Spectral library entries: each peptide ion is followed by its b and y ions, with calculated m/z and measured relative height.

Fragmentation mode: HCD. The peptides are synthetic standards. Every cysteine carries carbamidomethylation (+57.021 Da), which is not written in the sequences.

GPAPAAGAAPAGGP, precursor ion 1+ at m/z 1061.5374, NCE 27
226.12|20 (b3)
230.11|20 (y3)
323.17|20 (b4)
394.21|60 (b5)
398.20|529 (y5)
465.25|120 (b6)
469.24|290 (y6)
522.27|90 (b7)
540.28|20 (y7)
593.30|210 (b8)
597.30|90 (y8)
664.34|999 (b9)
668.34|80 (y9)
761.39|40 (b10)
832.43|140 (b11)
836.43|320 (y11)
889.45|110 (b12)
907.46|30 (y12)
946.47|180 (b13)

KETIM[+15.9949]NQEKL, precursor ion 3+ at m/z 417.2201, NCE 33
132.10|328 (y1)
180.10|49 (b3^2)
258.14|590 (b2)
259.15|49 (y4^2)
260.20|410 (y2)
310.16|49 (b5^2)
359.19|410 (b3)
389.24|147 (y3)
472.28|999 (b4)
517.30|49 (y4)
619.31|115 (b5)
631.34|197 (y5)
778.38|66 (y6)

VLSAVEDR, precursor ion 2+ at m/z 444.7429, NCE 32
175.12|140 (y1)
213.16|150 (b2)
290.15|70 (y2)
300.19|10 (b3)
419.19|70 (y3)
518.26|140 (y4)
589.29|140 (y5)
676.33|999 (y6)
789.41|110 (y7)

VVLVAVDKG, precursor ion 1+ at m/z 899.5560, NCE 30
199.14|300 (b2)
204.13|130 (y2)
312.23|849 (b3)
319.16|220 (y3)
411.30|370 (b4)
418.23|180 (y4)
482.33|999 (b5)
489.27|370 (y5)
581.40|120 (b6)
588.34|170 (y6)
696.43|90 (b7)
701.42|130 (y7)

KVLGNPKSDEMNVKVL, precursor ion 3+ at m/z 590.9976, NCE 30
132.10|176 (y1)
228.17|323 (b2)
231.17|470 (y2)
341.25|147 (b3)
359.27|264 (y3)
470.27|117 (b9^2)
512.32|147 (b5)
534.79|176 (b10^2)
572.38|59 (y5)
581.81|29 (y10^2)
600.31|117 (b11^2)
630.34|88 (y11^2)
657.33|500 (b12^2)
703.42|59 (y6)
706.86|999 (b13^2)
715.87|264 (y13^2)
737.47|59 (b7)
770.91|294 (b14^2)
772.41|558 (y14^2)
820.45|59 (b15^2)
821.95|294 (y15^2)
832.46|29 (y7)
947.49|29 (y8)
1034.52|147 (y9)
1313.65|59 (b12)
1412.72|59 (b13)

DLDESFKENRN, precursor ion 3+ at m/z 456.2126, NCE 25
133.06|10 (y1)
229.12|90 (b2)
330.67|10 (y5^2)
344.15|10 (b3)
403.20|30 (y3)
404.21|30 (y6^2)
418.20|10 (b7^2)
447.73|100 (y7^2)
512.25|150 (y8^2)
532.25|50 (y4)
569.76|999 (y9^2)
626.30|30 (y10^2)
660.34|20 (y5)
807.41|10 (y6)

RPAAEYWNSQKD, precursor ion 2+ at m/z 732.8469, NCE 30
254.16|130 (b2)
262.14|769 (y2)
390.20|150 (y3)
396.24|90 (b4)
437.71|70 (b7^2)
477.23|200 (y4)
494.74|170 (b8^2)
525.28|390 (b5)
538.25|270 (b9^2)
591.27|130 (y5)
666.33|150 (b11^2)
688.34|509 (b6)
777.35|70 (y6)
874.42|500 (b7)
988.46|579 (b8)
1075.50|410 (b9)
1203.55|999 (b10)
1308.59|80 (y11)

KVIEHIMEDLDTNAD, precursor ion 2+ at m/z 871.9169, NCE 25
205.08|50 (y2)
228.17|30 (b2)
319.12|100 (y3)
341.25|50 (b3)
420.17|120 (y4)
470.30|60 (b4)
535.20|50 (y5)
548.28|50 (b9^2)
604.82|60 (b10^2)
607.36|90 (b5)
648.28|30 (y6)
662.33|250 (b11^2)
712.86|260 (b12^2)
720.44|230 (b6)
763.31|30 (y7)
769.88|649 (b13^2)
805.40|999 (b14^2)
851.48|130 (b7)
980.52|140 (b8)
1023.39|50 (y9)
1095.55|150 (b9)
1208.63|160 (b10)
1323.66|160 (b11)
1424.71|80 (b12)

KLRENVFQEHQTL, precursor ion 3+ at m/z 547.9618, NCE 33
132.10|971 (y1)
233.15|605 (y2)
242.19|70 (b2)
321.19|295 (b5^2)
361.21|99 (y3)
370.72|493 (b6^2)
398.29|42 (b3)
444.26|281 (b7^2)
498.27|324 (y4)
508.29|169 (b8^2)
572.81|239 (b9^2)
641.34|999 (b10^2)
700.85|56 (y11^2)
705.37|479 (b11^2)
740.44|380 (b6)
755.37|267 (y6)
755.89|84 (b12^2)
757.39|183 (y12^2)
887.51|155 (b7)
902.44|267 (y7)
1015.57|56 (b8)
1144.61|197 (b9)